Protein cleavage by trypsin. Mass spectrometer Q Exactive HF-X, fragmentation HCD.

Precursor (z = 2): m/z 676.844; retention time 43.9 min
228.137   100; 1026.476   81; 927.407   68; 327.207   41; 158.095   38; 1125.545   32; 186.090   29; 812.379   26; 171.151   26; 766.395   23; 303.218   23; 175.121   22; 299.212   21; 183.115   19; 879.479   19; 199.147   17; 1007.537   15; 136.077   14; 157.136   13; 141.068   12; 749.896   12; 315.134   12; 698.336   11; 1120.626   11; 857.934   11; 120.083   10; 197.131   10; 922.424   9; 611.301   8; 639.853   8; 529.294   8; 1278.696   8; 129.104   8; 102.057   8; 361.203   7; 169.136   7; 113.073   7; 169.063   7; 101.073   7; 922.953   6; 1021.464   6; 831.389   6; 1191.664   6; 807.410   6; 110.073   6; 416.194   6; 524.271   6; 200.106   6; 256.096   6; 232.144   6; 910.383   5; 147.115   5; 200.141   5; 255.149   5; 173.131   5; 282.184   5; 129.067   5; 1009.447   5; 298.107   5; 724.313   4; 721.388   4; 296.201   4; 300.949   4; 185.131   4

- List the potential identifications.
  GAVVVDNSSYWR
Probability: 0.99
Other contenders: nothing close

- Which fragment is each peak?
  {"101.073": "a2", "129.067": "b2", "136.077": "imm Y", "158.095": "y1-NH3", "171.151": "int(VV-CO)", "175.121": "y1", "199.147": "int(VV)", "200.141": "a3", "228.137": "b3", "299.212": "a4", "327.207": "b4", "361.203": "y2", "524.271": "y3", "611.301": "y4", "698.336": "y5", "812.379": "y6", "910.383": "y7-NH3", "927.407": "y7", "1009.447": "y8-NH3", "1026.476": "y8", "1125.545": "y9"}
Probable second peptide in the scan: NAETDGYSALQLGYQDKR, charge 3, m/z 677.00; its peaks: b2 186.090, y2 303.218, b3 315.134, y6 766.395, y7 879.479, y8 1007.537, y9 1120.626, y10 1191.664, y11 1278.696